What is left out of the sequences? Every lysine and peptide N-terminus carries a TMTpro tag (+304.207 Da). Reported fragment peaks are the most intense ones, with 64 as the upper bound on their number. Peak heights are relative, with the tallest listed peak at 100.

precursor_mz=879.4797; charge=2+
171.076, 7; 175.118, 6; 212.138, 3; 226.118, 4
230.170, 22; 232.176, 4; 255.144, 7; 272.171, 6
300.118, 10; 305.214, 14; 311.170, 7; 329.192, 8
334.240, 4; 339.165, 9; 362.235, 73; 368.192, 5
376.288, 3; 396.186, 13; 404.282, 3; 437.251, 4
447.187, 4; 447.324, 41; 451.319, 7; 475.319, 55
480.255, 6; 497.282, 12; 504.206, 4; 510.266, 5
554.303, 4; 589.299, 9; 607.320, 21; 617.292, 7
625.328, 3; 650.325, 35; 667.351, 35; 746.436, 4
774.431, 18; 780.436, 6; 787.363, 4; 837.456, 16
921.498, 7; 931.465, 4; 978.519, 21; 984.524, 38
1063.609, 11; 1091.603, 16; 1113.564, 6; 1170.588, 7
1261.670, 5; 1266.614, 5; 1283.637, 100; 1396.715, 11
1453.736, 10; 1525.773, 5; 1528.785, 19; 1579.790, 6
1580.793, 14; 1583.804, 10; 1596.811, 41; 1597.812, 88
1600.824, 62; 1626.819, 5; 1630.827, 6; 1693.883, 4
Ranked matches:
1. GLP[+15.9949]GEFGLP[+15.9949]GPAGPR | probable, 90%
Modified residues: oxidation on P3 and oxidation on P9
Matched intensity: 63%
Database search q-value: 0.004
Species: Mus musculus
Order taken from the database: P11-A12
Peak labels: y1 175.118 | y2 272.171 | y3 329.192 | y5 497.282 | y6 554.303 | y7 667.351 | y8 780.436 | y9 837.456 | y10 984.524 | y11 1113.564 | y12 1170.588 | y13 1283.637 | y14 1396.715 | b1 362.235 | b2 475.319 | b5 774.431 | b6 921.498 | b7 978.519 | b8 1091.603 | b10 1261.670 | y2-NH3 255.144 | y5-NH3 480.255 | y7-NH3 650.325 | y13-NH3 1266.614 | a1 334.240 | a2 447.324 | a5 746.436 | a8 1063.609 | int. P[+15.9949]G 171.076 | int. GPA 226.118 | int. P[+15.9949]GE 300.118 | int. P[+15.9949]GPA 339.165 | int. P[+15.9949]GPAG 396.186 | int. P[+15.9949]GEF 447.187 | int. P[+15.9949]GEFG 504.206 | int. P[+15.9949]GEFGL 617.292 | whole tag 305.214

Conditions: organism=Mus musculus. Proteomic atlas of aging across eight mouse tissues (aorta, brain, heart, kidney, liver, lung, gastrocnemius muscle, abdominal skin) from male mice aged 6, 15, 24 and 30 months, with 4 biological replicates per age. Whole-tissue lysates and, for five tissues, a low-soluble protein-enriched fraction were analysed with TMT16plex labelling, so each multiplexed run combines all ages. Sample details: strain: C57BL/6J; genotype: wild type; mixed in run: ages 6, 15, 24 and 30 months. Protease used: trypsin. Measured on Orbitrap Fusion Lumos.